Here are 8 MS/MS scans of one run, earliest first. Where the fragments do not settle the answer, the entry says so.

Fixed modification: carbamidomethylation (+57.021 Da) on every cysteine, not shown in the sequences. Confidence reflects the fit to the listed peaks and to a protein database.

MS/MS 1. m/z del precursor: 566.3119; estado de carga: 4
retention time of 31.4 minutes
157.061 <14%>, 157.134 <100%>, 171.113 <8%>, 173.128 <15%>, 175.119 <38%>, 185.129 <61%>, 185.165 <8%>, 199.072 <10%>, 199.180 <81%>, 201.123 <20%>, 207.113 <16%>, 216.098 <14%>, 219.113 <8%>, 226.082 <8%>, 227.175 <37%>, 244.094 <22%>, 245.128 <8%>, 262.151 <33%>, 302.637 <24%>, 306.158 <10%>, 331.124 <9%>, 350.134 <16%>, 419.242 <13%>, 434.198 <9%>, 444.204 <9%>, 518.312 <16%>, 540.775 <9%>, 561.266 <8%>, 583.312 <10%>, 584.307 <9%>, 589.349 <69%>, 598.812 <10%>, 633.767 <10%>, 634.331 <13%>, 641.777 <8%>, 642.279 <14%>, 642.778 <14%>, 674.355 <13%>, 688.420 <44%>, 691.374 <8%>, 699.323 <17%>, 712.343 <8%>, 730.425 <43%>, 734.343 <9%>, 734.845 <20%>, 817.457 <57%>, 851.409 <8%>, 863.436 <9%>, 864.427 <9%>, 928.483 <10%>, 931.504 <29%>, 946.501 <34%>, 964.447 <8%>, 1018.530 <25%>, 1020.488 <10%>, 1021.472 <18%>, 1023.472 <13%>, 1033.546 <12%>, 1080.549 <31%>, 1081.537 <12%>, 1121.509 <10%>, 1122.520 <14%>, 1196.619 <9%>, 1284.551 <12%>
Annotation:
  199.180 a2
  227.175 b2
  634.331 y11^2
  1033.546 y9
  598.812 y10^2
  1196.619 y10
  863.436 y7
Interpretation: IINEPTAAAIAYGLDKKDTEK with an M+1 precursor (confidence 45%)
Measured neutral mass: 2261.218 Da (M+1 peak)

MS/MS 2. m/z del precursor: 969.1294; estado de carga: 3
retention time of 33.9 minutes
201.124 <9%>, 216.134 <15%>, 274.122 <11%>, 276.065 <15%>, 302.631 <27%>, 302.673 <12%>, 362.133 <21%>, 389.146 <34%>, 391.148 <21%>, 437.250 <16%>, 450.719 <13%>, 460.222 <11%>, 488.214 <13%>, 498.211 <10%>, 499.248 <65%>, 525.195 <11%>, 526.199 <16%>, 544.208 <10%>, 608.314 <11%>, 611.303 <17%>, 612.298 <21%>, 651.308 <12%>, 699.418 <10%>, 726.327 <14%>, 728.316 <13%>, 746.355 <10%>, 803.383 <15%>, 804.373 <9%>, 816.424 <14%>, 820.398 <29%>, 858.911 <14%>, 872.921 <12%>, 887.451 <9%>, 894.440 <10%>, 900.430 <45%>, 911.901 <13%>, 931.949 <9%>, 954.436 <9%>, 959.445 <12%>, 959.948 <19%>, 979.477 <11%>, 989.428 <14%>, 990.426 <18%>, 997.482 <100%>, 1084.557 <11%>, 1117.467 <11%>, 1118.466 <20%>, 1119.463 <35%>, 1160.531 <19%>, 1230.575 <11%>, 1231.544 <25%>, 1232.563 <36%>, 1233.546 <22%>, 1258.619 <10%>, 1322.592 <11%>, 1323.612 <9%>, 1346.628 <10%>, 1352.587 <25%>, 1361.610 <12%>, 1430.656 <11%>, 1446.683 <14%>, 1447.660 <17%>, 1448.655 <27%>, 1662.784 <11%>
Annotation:
  997.482 y9
  499.248 y9^2
  900.430 y8
  1160.531 y10
  437.250 y3
  803.383 y7
  216.134 b2
  450.719 y8^2
  651.308 b11^2
  872.921 b15^2
  979.477 y9-H2O
  746.355 y6
  1346.628 y11
  954.436 b16^2
Interpretation: KSENYDRPPVDLSGWYPPGHGDVYR with an M+1 precursor (confidence 90%)
Mods: none
Cleavages seen: 9 of 24
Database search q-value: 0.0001
Protein: UTP--glucose-1-phosphate uridylyltransferase (EmuJ_000843500, A0A068Y7S5)
Measured neutral mass: 2904.366 Da (M+1 peak)

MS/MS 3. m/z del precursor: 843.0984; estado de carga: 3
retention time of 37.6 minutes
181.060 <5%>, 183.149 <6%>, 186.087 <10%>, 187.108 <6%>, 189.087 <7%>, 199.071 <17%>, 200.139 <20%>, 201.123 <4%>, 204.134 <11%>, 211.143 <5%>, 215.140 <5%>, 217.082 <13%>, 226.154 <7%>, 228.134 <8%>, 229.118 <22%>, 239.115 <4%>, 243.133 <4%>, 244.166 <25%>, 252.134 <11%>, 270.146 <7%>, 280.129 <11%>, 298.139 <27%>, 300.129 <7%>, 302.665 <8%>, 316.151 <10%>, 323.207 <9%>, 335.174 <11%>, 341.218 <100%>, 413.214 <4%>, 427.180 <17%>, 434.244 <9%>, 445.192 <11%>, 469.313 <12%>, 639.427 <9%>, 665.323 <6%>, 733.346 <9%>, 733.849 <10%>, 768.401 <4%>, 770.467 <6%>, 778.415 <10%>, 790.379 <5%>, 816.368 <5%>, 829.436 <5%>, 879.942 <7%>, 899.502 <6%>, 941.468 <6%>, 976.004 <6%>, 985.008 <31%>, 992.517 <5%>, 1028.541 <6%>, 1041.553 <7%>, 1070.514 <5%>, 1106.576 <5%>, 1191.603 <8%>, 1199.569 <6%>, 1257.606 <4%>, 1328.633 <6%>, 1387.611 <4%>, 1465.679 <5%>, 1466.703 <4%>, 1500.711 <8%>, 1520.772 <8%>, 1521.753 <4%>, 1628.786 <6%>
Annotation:
  341.218 y3
  985.008 y17^2
  298.139 b3-H2O
  244.166 y2
  229.118 int VE
  427.180 b4-H2O
  199.071 b2-H2O
  217.082 b2
  469.313 y4
  445.192 b4
  316.151 b3
  639.427 y6
  323.207 y3-H2O
  1191.603 y10
  1520.772 y13
  189.087 a2
  879.942 y15^2
  1041.553 y18^2
  226.154 y2-H2O
  187.108 int SV
  770.467 y7
  665.323 int PLTHSE
  1028.541 y9
  976.004 y17-H2O^2
  183.149 int LP-CO
  899.502 y8
  211.143 int LP
  215.140 int LT
  239.115 int TH
  243.133 int EL
  201.123 int VE-CO
Interpretation: ESVELPLTHSELYEEMGIKPPK with an M+1 precursor (confidence 99%)
Mods: none
Cleavages seen: 14 of 21
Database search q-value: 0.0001
Protein: Proteasome 26s subunit subunit 4 atpase (EmuJ_001101900, A0A068YFB3)
Measured neutral mass: 2526.273 Da (M+1 peak)

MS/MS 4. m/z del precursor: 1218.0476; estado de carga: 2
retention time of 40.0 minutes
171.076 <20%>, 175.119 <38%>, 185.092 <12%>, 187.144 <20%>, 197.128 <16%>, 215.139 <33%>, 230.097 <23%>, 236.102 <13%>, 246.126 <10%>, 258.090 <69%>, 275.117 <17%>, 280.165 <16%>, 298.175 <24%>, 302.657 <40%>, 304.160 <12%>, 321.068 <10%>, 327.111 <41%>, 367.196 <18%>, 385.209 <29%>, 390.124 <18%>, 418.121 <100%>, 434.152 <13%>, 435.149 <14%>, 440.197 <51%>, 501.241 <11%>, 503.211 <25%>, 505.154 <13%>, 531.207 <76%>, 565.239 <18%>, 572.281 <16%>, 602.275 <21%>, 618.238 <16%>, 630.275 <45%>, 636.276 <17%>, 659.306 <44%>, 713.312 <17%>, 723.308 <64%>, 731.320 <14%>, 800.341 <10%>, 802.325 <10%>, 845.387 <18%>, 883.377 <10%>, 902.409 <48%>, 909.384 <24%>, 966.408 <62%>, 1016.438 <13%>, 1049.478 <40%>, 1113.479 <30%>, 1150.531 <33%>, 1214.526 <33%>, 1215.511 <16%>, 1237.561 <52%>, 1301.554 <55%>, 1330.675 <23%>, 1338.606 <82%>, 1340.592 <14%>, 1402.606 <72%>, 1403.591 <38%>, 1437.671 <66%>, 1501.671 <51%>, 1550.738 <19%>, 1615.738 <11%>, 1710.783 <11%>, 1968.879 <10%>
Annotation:
  418.121 int PCC
  1338.606 y12-CH4SO
  531.207 int PCCI
  1402.606 y12
  1437.671 y13-CH4SO
  723.308 y6
  966.408 y8
  1301.554 y11
  1237.561 y11-CH4SO
  1501.671 y13
  902.409 y8-CH4SO
  630.275 int PCCIV
  659.306 y6-CH4SO
  1049.478 y9-CH4SO
  175.119 y1
  1214.526 y10
  1150.531 y10-CH4SO
  215.139 b2
  1113.479 y9
  385.209 b4-H2O
  298.175 b3-H2O
  909.384 y7
  187.144 a2
  845.387 y7-CH4SO
  565.239 y4
  636.276 y5
  572.281 y5-CH4SO
  197.128 b2-H2O
  731.320 int PCCIVT
  434.152 int CCI
  505.154 int SPCC
  1016.438 y17^2
  304.160 y2
  1710.783 y15-CH4SO
  501.241 y4-CH4SO
  802.325 b7-H2O
Interpretation: LTTSPCCIVTSTFGWSANM(ox)ER with an M+1 precursor (confidence 99%)
Mods: oxidation on M19
Cleavages seen: 14 of 20
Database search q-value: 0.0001
Protein: Heat shock protein 90 (EmuJ_000008700, A0A087VWA8)
Measured neutral mass: 2434.081 Da (M+1 peak)

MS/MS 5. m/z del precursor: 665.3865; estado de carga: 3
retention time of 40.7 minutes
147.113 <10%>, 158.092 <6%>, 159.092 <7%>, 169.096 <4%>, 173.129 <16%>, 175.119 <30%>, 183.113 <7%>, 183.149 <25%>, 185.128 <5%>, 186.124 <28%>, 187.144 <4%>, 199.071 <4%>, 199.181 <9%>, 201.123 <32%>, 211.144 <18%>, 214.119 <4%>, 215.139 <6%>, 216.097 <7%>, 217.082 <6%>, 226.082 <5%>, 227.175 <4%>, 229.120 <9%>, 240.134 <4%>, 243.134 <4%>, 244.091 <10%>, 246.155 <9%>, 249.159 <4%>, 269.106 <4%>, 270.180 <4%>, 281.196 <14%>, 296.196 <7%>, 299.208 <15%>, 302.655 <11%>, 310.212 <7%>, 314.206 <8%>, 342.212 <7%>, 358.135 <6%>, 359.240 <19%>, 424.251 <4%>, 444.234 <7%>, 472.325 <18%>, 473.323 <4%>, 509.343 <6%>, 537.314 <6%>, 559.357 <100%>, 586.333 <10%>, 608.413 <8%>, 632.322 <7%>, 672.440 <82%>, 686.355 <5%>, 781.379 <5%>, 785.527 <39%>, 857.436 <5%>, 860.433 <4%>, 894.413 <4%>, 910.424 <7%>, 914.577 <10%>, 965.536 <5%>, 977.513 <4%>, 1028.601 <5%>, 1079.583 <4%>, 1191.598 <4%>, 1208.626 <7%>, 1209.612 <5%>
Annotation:
  559.357 y5
  672.440 y6
  785.527 y7
  201.123 int IS
  175.119 y1
  186.124 b2
  183.149 int LP-CO
  359.240 y3
  211.144 int LP
  472.325 y4
  173.129 int IS-CO
  299.208 b3
  281.196 b3-H2O
  244.091 int NE
  914.577 y8
  199.181 int LI-CO
  246.155 y2
  314.206 int LIS
  608.413 b6
  342.212 y3-NH3
  183.113 int IS-H2O
  310.212 int PIV
  216.097 int NE-CO
  296.196 b6-NH3^2
  1208.626 b11
  158.092 y1-NH3
  509.343 b5
  215.139 int EL-CO
  358.135 int NEN
  185.128 int IA
  1028.601 y9
  226.082 int NE-H2O
  965.536 b9
  243.134 int EL
  227.175 int LI
  1079.583 b10
  214.119 int VN
  169.096 b2-NH3
  1191.598 b11-NH3
Interpretation: GKLPIVNENNELISIIAR with an M+1 precursor (confidence 99%)
Mods: none
Cleavages seen: 13 of 17
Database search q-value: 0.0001
Protein: Inosine-5'-monophosphate dehydrogenase (EmuJ_000120200, A0A087VYN7)
Measured neutral mass: 1993.138 Da (M+1 peak)

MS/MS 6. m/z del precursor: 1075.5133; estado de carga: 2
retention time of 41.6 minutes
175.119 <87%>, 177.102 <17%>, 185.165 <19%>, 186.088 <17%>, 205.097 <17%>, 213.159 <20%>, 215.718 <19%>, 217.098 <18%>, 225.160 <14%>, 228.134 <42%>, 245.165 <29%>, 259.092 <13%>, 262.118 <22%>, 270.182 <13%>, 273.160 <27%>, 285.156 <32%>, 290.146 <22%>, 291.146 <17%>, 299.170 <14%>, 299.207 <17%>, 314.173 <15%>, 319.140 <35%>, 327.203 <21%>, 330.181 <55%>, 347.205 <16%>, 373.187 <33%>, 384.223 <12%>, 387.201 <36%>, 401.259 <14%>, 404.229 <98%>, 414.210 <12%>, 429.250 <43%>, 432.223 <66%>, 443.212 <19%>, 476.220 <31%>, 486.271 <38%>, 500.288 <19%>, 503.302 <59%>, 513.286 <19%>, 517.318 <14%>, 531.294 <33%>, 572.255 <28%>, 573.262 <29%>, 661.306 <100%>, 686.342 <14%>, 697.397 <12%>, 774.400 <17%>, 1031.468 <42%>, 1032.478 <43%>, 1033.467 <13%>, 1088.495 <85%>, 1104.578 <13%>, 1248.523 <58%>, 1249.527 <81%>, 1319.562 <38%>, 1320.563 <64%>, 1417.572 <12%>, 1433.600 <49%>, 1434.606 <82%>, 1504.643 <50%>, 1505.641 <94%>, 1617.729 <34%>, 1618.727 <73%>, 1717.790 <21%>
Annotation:
  661.306 y5
  404.229 a5
  1505.641 y13+i
  175.119 y1
  1088.495 y9
  1434.606 y12+i
  1249.527 y10+i
  1618.727 y14+i
  432.223 b5
  1320.563 y11+i
  503.302 a6
  1248.523 y10
  1504.643 y13
  1433.600 y12
  1032.478 y8+i
  1031.468 y8
  228.134 int GGL
  1319.562 y11
  319.140 b4
  1617.729 y14
  531.294 b6
  476.220 y3
  290.146 y2
  262.118 b3
  327.203 int GGLV
  513.286 b6-H2O
  177.102 a2
  205.097 b2
  291.146 a4
  299.170 int LAN
  270.182 int GLV
  697.397 b8-H2O
  414.210 b5-H2O
Interpretation: GFGGLVLANACGPCIGQWDR with an M+2 precursor (confidence 99%)
Mods: only the fixed ones
Cleavages seen: 15 of 19
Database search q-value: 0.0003
Protein: Aconitate hydratase, mitochondrial (EmuJ_000158800, A0A087VZY6)
Measured neutral mass: 2149.012 Da (M+2 peak)

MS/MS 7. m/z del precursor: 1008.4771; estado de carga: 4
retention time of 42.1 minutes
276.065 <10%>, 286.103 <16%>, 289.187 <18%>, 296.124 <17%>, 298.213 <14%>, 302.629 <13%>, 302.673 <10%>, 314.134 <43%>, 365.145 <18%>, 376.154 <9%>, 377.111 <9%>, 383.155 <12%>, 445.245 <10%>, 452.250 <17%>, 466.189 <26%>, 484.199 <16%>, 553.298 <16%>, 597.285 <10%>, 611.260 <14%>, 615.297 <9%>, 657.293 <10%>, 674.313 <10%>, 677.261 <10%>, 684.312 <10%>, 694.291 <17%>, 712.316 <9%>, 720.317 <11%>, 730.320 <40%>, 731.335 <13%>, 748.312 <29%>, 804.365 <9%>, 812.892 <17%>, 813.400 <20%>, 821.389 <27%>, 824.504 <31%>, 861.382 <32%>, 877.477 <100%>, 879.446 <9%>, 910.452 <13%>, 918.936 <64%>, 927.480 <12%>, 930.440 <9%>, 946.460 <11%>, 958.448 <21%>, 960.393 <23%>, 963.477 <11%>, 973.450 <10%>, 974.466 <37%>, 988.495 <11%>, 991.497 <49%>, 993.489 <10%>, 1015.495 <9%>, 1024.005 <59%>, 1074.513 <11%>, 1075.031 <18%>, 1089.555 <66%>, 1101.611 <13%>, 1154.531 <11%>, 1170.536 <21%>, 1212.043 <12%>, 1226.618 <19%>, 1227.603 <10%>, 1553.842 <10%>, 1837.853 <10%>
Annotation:
  877.477 y8
  1089.555 y10
  918.936 y17^2
  1024.005 y19^2
  991.497 b9
  314.134 int PES
  974.466 b9-NH3
  861.382 b8-NH3
  821.389 b7
  813.400 y15^2+i
  1226.618 y11
  289.187 y3
  452.250 y4
  296.124 int PES-H2O
  812.892 y15^2
  553.298 y5
  611.260 int PDFGGH
  298.213 b3
  1212.043 y22^2
  1074.513 y20^2
  1154.531 y21^2
  674.313 b6
  445.245 b4
  657.293 b6-NH3
  276.065 int DC
  377.111 int M(ox)DN
  804.365 b7-NH3
  376.154 int LM(ox)D
  615.297 int PESSTL
  1015.495 y19-NH3^2
Interpretation: ALLM(ox)DNFGLPESSTLDCTPLPDFGGHHPDPNLTYAAK with an M+3 precursor (confidence 90%)
Mods: oxidation on M4
Cleavages seen: 17 of 36
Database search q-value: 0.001
Protein: phosphoglucomutase (alpha-D-glucose-1,6-bisphosphate-dependent) (EmuJ_000943900, A0A068YB15)
Measured neutral mass: 4029.879 Da (M+3 peak)

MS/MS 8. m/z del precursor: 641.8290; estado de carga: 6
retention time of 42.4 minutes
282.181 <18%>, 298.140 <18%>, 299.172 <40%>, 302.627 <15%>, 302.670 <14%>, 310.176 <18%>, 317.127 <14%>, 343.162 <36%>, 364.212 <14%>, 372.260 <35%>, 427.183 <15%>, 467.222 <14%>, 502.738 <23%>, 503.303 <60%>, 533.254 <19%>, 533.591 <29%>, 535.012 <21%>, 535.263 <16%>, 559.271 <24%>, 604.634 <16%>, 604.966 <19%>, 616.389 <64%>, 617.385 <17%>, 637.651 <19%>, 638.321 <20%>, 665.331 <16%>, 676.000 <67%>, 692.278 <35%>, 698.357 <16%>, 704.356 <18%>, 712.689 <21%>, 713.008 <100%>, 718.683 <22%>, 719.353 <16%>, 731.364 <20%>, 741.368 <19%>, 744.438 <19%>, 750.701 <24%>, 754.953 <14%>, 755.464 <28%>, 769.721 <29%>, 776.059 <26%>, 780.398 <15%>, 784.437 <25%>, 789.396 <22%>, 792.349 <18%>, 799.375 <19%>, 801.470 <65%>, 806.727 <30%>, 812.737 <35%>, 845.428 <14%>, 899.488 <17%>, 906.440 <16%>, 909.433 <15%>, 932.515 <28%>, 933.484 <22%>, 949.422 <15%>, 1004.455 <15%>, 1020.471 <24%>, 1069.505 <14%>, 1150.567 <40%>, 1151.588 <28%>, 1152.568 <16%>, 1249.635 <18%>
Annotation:
  801.470 y7
  616.389 y5
  503.303 y4
  299.172 int IAN
  1150.567 y10
  343.162 int VQD
  372.260 y3
  932.515 y8
  784.437 y7-NH3
  789.396 b22^3
  638.321 prec-H2O^6
  744.438 y6
  1249.635 b11
  310.176 b3-H2O
  467.222 int TLHD
  317.127 int MGQ
  364.212 y6-NH3^2
Interpretation: EVVQDVTLHDLDIANARPQGGHDIVSMMGQLMKPK with an M+3 precursor (confidence 75%); EVVQDVTLHDLDIAN(deam)ARPQGGHDIVSMMGQLMKPK with an M+2 precursor (confidence 10%)
A deamidated peptide is hard to tell from a heavier isotope of the unmodified one.
Protein: RuvB-like helicase (EmuJ_000851100, A0A068YF01)
Measured neutral mass: 3844.930 Da (M+3 peak)

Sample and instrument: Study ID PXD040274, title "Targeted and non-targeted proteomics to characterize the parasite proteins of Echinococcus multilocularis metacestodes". The sample comes from Echinococcus multilocularis. Vesicle tissue lysed in 8 M urea, reduced, alkylated, short SDS-PAGE, lane cut into five slices, in-gel trypsin digestion; nanoLC C18 40-min gradient on Q Exactive, data-dependent top-10 label-free acquisition. Conditions of this sample: material: metacestode vesicle tissue; method: nanoLC C18, Q Exactive, data-dependent label-free. Enzymatic digestion was performed using trypsin. Fragmentation technique: HCD.